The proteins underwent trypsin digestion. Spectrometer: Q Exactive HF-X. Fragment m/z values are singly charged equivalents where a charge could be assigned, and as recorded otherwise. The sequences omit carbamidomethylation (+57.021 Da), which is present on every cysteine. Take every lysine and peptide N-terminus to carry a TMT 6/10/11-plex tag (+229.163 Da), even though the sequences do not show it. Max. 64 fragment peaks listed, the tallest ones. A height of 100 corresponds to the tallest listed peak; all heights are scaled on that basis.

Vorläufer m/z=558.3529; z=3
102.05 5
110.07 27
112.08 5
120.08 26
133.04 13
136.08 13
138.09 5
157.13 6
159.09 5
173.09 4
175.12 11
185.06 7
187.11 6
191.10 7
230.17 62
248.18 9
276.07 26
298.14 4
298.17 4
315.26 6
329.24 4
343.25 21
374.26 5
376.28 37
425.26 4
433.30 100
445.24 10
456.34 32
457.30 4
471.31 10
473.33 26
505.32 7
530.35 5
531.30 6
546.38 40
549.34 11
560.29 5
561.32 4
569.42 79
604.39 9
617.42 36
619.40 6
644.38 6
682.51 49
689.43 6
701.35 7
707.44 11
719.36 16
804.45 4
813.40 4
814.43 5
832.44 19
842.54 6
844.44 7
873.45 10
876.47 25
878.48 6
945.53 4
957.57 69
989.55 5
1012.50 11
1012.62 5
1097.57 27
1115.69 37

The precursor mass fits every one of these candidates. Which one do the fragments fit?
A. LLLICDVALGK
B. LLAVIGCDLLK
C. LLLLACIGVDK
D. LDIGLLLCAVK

Selected: A, LLLICDVALGK.

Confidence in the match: 99%
Fragment annotation:
133.04: immonium C(cam)
230.17: whole tag
276.07: int. CD
315.26: a1
343.25: b1
376.28: y1
433.30: y2
456.34: b2
546.38: y3
569.42: b3
617.42: y4
682.51: b4
842.54: b5
957.57: b6